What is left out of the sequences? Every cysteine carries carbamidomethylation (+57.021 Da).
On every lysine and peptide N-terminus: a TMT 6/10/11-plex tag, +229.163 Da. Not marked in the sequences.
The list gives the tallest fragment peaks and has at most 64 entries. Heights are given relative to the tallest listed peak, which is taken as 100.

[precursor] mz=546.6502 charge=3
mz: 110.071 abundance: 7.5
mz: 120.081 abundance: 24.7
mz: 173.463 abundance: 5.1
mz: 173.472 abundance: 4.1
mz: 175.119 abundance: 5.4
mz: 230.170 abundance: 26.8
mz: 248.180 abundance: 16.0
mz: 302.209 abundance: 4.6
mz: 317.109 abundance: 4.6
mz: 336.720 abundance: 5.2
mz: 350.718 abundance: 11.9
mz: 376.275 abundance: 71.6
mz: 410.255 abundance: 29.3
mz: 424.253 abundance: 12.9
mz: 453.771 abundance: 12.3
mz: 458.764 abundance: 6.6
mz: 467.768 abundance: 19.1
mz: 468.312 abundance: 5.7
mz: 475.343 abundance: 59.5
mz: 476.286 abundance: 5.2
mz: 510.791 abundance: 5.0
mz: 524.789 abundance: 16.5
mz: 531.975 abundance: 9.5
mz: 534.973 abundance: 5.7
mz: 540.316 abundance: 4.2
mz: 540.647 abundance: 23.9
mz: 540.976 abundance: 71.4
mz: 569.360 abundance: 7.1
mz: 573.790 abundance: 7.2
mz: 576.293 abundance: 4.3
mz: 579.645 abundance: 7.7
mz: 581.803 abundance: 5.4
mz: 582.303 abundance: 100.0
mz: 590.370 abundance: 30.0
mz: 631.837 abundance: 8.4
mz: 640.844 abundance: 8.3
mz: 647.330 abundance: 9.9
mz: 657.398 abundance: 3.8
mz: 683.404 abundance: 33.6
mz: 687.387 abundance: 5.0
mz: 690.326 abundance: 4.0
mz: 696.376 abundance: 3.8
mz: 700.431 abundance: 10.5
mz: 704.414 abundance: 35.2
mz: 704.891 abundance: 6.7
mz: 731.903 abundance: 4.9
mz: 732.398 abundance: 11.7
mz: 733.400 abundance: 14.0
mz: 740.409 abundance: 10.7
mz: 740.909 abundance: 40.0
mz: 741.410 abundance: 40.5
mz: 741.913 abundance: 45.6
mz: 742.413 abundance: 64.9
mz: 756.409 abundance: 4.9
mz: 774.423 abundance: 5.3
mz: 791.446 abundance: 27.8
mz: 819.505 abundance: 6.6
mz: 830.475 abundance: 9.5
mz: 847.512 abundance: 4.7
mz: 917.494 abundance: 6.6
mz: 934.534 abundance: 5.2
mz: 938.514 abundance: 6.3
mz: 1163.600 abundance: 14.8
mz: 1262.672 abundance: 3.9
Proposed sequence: RVTNFSNDVK (confidence 99%)
Error: -0.9 ppm | Explained intensity: 61% | Cleavages seen: 6 of 9 | Protein match: Fimbrin (CTHT_0045270, G0S9B9)
Ion assignments:
mz,ion
582.303,b8 2+
376.275,y1
540.976,precursor-NH3 3+
475.343,y2
704.414,y4
683.404,b4-NH3
590.370,y3
791.446,y5
230.170,whole tag
120.081,immonium F
540.647,precursor-H2O 3+
467.768,b6 2+
524.789,b7 2+
1163.600,b8
424.253,b5 2+
350.718,b4 2+
700.431,b4
830.475,b5-NH3
631.837,b9 2+
573.790,b8-NH3 2+
569.360,b3-NH3
458.764,b6-H2O 2+
938.514,y6
468.312,b2-NH3
774.423,y5-NH3
934.534,b6
687.387,y4-NH3
317.109,internal SND
1262.672,b9

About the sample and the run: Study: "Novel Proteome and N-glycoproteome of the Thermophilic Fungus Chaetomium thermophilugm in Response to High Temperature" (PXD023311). Source organism: Thermochaetoides thermophila. Sample conditions: strain: CGMCC 3.17990; material: mycelium; medium: CCM medium; time: 3 days growth; temperature: 30, 50 and 55 °C mixed in one TMT set; fraction: 15. Proteins were subjected to digestion with trypsin. How were the spectra acquired? On Q Exactive Plus, using HCD.